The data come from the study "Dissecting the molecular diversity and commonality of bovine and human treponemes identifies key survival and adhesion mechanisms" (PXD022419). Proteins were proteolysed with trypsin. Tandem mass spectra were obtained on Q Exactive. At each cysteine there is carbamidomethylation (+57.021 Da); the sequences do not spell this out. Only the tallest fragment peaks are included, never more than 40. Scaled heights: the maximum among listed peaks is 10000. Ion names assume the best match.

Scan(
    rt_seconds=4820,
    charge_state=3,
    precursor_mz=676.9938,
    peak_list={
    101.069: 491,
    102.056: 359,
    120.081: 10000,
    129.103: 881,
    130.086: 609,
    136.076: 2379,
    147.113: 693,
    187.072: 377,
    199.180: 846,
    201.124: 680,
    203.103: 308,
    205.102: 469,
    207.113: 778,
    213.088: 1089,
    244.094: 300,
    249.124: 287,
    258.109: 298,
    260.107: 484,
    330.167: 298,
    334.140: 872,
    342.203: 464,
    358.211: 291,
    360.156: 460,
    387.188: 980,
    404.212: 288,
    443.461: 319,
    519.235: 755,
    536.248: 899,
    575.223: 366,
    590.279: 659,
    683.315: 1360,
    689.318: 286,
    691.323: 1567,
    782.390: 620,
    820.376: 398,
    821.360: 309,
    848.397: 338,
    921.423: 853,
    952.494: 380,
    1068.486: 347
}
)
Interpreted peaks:
101.069 → Imm-Q
102.056 → a1
120.081 → Imm-F
129.103 → y1-18
130.086 → y1-17
147.113 → y1
187.072 → b2
244.094 → DQ internal
249.124 → FT internal
258.109 → QE internal
260.107 → MQ internal
334.140 → b3
387.188 → y3-17
404.212 → y3
519.235 → y4
575.223 → b5-18
590.279 → y5
691.323 → y6
820.376 → y7
848.397 → b8
921.423 → y8
1068.486 → y9
First choice: EGFMQIAAIFTETADQEK - 99%
Mods: none
Elemental formula: C89H137N21O31S
Share of listed intensity explained: 64%
Cleavages seen: 11 of 17
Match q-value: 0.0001
Protein match: Rubrerythrin (rbr, A0A0B7GXI4)
Residues: 37-54
Probably mixed in: LIDITPDFYGLVFCQTK (3+, m/z 677.35): b3 342.203, y4 536.248, y5 683.315, y6 782.390, y8 952.494